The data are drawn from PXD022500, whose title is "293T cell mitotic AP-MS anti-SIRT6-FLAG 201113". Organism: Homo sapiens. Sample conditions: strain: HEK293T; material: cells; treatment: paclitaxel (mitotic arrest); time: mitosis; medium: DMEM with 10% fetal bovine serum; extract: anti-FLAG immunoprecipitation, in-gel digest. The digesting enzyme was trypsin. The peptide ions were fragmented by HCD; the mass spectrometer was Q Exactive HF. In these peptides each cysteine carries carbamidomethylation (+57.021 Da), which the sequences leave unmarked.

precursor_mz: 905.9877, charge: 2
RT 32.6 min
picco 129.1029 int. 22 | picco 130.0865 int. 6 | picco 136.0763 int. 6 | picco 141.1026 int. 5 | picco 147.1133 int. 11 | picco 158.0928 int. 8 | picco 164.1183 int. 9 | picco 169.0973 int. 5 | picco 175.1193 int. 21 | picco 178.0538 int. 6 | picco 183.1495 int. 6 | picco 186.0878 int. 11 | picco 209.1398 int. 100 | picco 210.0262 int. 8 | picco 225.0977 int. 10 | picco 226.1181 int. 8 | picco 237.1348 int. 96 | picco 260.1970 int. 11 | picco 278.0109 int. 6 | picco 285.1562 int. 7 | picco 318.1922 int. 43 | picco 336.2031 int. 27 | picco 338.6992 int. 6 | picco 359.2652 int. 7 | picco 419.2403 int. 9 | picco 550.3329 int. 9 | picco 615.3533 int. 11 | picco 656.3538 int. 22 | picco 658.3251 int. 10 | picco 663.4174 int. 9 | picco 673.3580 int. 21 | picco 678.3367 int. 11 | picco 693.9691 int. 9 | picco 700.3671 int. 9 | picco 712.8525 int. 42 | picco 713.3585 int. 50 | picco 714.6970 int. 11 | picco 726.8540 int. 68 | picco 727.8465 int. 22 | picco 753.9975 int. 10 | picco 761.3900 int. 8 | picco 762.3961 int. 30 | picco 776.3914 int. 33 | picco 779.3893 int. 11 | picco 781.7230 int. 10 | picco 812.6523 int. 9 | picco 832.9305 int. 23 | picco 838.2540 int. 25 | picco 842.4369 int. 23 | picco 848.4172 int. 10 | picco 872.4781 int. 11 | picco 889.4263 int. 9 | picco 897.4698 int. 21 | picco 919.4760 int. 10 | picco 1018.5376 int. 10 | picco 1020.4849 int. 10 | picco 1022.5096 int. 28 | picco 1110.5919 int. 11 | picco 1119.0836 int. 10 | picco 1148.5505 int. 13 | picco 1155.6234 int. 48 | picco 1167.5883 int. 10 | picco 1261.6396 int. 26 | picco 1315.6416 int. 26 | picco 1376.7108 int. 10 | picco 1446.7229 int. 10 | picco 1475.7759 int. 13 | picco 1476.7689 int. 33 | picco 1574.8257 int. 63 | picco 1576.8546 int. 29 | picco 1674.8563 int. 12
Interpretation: HVVTLLQVQDCHVLK, carrying a sodium ion in place of a proton (+21.982 Da) at an undetermined site
Est. probability: 90%
From protein: Large ribosomal subunit protein uL3m (MRPL3, P09001) | Position in protein: 117-131 | Protein's organism: Homo sapiens | Precursor neutral mass: 1809.961 Da
Peak labels: 129.1029 (y1-H2O), 130.0865 (y1-NH3), 147.1133 (y1), 209.1398 (a2), 237.1348 (b2), 260.1970 (y2), 318.1922 (b3-H2O), 336.2031 (b3), 359.2652 (y3), 419.2403 (b4-H2O), 550.3329 (b5), 656.3538 (y5), 658.3251 (b11++), 663.4174 (b6), 726.8540 (b12++), 776.3914 (b13++), 832.9305 (b14++), 897.4698 (precursor-NH3++), 1020.4849 (y8), 1148.5505 (y9), 1155.6234 (b10), 1261.6396 (y10), 1315.6416 (b11), 1475.7759 (y12), 1574.8257 (y13)